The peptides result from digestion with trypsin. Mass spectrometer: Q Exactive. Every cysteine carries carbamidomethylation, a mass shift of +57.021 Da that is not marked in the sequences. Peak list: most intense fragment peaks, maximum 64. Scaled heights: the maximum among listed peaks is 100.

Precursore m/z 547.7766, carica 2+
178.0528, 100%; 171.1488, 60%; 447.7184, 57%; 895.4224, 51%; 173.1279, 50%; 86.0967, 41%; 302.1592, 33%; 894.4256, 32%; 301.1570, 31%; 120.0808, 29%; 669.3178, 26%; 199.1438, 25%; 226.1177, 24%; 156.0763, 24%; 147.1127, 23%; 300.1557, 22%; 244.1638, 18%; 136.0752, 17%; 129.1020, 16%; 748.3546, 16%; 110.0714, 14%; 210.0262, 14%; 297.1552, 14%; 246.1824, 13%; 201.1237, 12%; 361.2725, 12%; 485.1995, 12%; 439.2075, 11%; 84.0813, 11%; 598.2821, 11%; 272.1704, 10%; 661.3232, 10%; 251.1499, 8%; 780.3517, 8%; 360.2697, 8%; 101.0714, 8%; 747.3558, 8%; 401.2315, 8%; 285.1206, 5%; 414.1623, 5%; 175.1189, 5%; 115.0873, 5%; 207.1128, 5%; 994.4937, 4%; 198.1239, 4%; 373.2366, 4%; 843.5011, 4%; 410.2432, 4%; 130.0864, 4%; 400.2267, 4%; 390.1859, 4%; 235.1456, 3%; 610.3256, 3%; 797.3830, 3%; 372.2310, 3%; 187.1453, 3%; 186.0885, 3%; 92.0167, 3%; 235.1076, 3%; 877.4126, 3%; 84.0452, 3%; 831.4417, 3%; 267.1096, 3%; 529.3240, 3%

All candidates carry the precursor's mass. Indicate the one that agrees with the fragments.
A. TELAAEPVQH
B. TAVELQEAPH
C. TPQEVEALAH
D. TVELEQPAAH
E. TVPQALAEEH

E, that is, TVPQALAEEH.

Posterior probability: 99%
Labelled peaks: 447.7184 (y8^2+) | 173.1279 (a2) | 86.0967 (imm. L/I) | 894.4256 (y8) | 669.3178 (y6) | 156.0763 (y1) | 110.0714 (imm. H) | 297.1552 (internal PQA) | 201.1237 (b2) | 485.1995 (y4) | 439.2075 (y8-17^2+) | 598.2821 (y5) | 780.3517 (y7-17) | 101.0714 (imm. Q) | 285.1206 (y2) | 414.1623 (y3) | 390.1859 (y7-18^2+) | 797.3830 (y7) | 877.4126 (y8-17) | 84.0452 (imm. E-18) | 267.1096 (y2-18)